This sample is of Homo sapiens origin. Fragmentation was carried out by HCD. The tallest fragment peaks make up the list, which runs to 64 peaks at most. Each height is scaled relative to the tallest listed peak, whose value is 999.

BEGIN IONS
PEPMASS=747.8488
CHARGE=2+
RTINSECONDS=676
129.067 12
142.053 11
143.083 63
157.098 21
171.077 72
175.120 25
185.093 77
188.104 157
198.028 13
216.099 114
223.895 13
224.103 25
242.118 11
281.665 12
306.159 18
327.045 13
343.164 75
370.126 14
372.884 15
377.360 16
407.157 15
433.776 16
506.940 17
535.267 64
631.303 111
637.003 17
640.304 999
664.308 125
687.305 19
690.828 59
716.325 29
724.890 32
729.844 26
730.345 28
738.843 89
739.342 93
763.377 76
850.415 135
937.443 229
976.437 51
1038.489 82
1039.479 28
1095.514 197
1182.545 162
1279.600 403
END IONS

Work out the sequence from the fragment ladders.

For the precursor at m/z 747.8488 in charge state 2+, the neutral mass is 1493.683 Da.

Reading from the C-terminal end, the y series starts at water plus a proton (19.018):
y1 175.120: +156.102 = R
y2 306.159: +131.039 = M
y4 535.267: +229.108 = tentatively Q + T, order unknown
y5 664.308: +129.041 = E
y6 763.377: +99.069 = V
y7 850.415: +87.038 = S
y8 937.443: +87.028 = S
y9 1038.489: +101.046 = T
y10 1095.514: +57.025 = G
y11 1182.545: +87.031 = S
y12 1279.600: +97.055 = P
Delta mass, final y ion to intact peptide (MH+): 215.09 = tentatively N + T, or Q + S, order unknown

These steps get as far as [gap 215.09]PSGTSSVE[gap 229.108]MR, leaving the gaps open.

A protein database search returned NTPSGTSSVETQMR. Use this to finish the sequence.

215.09: NT, 215.091 by calculation
229.108: TQ, 229.106 by calculation
Total: 1493.678 Da calculated, 1493.683 Da from the precursor.

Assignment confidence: very strong
Explained peaks: 175.120 (y1); 306.159 (y2); 535.267 (y4); 664.308 (y5); 763.377 (y6); 850.415 (y7); 937.443 (y8); 1038.489 (y9); 1095.514 (y10); 1182.545 (y11); 1279.600 (y12); 640.304 (y12++); 690.828 (y13++); 216.099 (b2); 631.303 (y12-H2O++); 188.104 (a2); 738.843 (precursor-H2O++); 739.342 (precursor-NH3++); 157.098 (internal-PS-CO); 185.093 (internal-PS); 343.164 (internal-TPSG)